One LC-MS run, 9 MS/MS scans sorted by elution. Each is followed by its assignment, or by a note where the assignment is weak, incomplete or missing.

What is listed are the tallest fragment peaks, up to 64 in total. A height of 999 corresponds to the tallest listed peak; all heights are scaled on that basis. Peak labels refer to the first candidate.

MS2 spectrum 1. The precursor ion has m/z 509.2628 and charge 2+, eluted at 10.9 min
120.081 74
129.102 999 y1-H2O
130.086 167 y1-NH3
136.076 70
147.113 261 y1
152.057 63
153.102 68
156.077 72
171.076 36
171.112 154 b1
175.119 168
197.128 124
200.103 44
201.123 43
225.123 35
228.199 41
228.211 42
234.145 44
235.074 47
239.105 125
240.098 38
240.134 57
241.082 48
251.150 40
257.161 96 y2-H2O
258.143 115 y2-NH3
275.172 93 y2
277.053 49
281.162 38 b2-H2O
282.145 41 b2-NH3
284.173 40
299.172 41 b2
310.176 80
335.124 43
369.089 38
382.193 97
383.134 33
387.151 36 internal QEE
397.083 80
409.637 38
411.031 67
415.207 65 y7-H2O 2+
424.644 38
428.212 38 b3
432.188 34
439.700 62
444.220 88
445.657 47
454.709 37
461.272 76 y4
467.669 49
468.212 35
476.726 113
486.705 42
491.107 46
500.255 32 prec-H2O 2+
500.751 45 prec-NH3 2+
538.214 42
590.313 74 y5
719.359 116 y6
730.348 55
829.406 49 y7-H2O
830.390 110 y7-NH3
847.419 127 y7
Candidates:
- (ac)-KQEESVQK: strong, 90%
Molecular formula: C42H72N12O17
Calculated monoisotopic mass: 1016.5138 Da
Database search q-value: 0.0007
Observed mass: 1016.511 Da

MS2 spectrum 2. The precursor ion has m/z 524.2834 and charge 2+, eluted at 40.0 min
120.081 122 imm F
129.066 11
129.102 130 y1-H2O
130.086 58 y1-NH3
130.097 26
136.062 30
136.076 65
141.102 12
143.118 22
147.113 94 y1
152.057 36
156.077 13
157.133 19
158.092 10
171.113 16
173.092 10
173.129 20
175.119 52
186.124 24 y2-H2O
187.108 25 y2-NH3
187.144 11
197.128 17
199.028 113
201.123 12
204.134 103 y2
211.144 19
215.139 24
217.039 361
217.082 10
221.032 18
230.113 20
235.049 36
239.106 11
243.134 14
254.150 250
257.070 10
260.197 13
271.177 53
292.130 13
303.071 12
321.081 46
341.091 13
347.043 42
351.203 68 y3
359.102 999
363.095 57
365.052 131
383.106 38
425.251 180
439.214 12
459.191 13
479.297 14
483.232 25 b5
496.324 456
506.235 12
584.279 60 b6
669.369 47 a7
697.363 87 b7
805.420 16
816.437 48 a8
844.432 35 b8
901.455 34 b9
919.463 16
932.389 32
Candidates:
- RPGGDTIFGK: very strong, 99%
Molecular formula: C46H74N14O14
Calculated monoisotopic mass: 1046.5509 Da
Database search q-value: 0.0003
Observed mass: 1046.552 Da

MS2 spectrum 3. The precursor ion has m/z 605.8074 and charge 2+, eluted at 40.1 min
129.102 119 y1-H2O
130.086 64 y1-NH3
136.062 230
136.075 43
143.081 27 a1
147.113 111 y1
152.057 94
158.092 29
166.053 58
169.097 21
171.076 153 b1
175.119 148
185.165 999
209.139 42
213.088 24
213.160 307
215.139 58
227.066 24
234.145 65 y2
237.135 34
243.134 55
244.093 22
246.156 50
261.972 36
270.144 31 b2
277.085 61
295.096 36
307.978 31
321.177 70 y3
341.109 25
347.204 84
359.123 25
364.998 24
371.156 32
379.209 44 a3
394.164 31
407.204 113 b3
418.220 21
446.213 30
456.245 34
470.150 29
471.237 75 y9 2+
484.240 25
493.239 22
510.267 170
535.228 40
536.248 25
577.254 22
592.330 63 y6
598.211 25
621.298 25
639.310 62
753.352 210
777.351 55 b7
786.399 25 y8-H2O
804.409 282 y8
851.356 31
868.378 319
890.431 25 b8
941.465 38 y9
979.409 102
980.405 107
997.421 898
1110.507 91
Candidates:
- (ac)-QVHPDTGISSK: strong, 90%
Molecular formula: C51H83N15O19
Calculated monoisotopic mass: 1209.5990 Da
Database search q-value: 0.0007
Observed mass: 1209.600 Da

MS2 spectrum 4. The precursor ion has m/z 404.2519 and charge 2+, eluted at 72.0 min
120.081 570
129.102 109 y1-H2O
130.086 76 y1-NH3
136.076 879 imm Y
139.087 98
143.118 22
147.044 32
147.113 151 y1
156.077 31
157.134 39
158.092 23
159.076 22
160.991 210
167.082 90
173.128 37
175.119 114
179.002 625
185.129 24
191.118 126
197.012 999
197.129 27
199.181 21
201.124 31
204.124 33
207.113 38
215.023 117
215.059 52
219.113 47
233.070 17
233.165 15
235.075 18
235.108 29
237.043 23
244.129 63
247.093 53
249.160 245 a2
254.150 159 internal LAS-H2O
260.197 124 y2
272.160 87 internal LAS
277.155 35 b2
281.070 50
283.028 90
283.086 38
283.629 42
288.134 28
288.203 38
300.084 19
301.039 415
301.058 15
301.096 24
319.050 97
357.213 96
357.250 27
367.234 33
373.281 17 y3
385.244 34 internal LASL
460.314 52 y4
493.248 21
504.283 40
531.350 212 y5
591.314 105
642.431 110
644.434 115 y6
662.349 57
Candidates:
- YLASLIK: strong, 95%
Molecular formula: C39H66N8O10
Calculated monoisotopic mass: 806.4902 Da
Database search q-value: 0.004
Observed mass: 806.489 Da

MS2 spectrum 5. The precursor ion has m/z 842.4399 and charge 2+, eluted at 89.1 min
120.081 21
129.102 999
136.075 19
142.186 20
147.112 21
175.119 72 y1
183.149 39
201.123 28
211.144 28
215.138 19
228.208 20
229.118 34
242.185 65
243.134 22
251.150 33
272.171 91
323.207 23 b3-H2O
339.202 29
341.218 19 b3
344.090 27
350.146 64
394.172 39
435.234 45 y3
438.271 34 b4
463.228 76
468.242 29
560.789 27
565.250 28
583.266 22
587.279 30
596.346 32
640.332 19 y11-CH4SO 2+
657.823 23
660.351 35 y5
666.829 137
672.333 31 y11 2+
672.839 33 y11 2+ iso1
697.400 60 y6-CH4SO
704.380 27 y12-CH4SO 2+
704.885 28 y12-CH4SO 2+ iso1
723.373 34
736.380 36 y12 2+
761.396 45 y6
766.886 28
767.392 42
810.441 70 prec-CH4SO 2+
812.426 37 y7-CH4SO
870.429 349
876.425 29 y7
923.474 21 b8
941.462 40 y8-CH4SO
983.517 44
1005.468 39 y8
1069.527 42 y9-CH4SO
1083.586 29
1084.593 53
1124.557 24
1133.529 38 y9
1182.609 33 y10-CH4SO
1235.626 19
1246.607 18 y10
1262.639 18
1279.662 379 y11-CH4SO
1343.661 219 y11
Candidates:
- (ac)-GLKPLQEDTPQLM(ox)R: moderate, 80%
- something unlisted: very weak, 20%
Observed mass: 1682.865 Da

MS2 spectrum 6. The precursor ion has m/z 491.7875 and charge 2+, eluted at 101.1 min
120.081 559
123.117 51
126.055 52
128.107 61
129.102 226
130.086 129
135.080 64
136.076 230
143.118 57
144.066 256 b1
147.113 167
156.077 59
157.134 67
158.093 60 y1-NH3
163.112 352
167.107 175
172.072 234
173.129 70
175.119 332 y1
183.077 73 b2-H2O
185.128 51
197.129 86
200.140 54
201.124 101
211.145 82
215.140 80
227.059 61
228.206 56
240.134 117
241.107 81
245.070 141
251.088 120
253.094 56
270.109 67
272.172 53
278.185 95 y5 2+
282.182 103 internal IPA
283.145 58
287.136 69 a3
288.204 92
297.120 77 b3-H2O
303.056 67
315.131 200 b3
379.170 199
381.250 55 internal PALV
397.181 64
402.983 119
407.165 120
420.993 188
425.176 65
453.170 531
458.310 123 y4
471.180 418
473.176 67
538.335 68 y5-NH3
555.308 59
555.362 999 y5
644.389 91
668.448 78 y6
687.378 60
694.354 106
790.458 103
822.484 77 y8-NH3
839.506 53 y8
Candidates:
- (ac)-TGNIPALVR: strong, 85%
- something unlisted: very weak, 15%
Molecular formula: C43H75N13O13
Calculated monoisotopic mass: 981.5607 Da
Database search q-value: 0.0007
Observed mass: 981.560 Da

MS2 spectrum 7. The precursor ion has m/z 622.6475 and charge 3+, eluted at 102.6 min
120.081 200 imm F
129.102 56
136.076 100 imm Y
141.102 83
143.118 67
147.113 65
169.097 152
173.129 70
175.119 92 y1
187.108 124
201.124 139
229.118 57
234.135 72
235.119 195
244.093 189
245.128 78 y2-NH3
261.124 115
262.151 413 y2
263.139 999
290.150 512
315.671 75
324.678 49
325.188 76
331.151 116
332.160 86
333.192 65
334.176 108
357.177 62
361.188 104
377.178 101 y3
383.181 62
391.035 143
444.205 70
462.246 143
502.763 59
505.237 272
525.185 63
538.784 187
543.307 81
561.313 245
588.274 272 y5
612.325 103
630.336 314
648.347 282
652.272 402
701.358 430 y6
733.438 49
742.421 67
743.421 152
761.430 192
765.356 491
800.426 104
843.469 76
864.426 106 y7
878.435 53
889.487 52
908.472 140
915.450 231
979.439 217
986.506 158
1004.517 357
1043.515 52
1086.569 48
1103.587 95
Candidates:
- IERLFDPEYLNPDSR picked at isotope +2: moderate, 80%
- something unlisted: very weak, 20%
Observed mass: 1864.921 Da (M+2 peak)

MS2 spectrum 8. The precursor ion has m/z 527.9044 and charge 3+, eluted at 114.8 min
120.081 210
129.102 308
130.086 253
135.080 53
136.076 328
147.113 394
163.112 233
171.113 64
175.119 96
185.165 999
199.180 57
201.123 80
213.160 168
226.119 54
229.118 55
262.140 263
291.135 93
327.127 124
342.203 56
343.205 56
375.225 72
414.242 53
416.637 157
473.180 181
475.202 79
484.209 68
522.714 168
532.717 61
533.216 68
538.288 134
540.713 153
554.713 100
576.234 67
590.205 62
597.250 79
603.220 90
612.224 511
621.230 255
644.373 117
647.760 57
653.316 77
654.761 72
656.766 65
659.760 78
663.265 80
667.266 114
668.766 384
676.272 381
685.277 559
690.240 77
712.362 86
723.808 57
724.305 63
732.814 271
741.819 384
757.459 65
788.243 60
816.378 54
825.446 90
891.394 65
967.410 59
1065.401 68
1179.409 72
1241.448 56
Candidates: no peptide assigned
Observed mass: 1580.691 Da

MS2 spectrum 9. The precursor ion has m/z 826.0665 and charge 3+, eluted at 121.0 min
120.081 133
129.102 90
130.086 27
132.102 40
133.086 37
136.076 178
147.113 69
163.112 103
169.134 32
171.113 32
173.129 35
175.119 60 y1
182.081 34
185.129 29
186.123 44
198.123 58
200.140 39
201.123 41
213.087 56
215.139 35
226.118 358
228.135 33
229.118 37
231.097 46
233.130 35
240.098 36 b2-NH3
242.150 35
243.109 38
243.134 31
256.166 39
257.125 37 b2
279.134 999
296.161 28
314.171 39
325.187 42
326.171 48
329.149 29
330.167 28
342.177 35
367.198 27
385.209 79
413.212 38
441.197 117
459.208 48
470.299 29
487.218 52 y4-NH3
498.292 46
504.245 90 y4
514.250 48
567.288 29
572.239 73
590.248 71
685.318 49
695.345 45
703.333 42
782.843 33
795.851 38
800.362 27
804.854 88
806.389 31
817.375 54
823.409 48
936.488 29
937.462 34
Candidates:
- QQQQMEQERQRLVASMEEAR picked at isotope +1: very weak, 35%
- something unlisted: moderate, 65%
Observed mass: 2475.178 Da (M+1 peak)

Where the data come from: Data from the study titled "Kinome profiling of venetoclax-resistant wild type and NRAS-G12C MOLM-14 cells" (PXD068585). The sample analysed here came from Homo sapiens. Conditions of this sample: strain: MOLM-14; material: cells; genotype: NRAS G12C; extract: multiplexed kinase inhibitor bead enrichment. Protease for the digest: trypsin. The mass spectrometer used was Q Exactive HF, with HCD as the fragmentation method.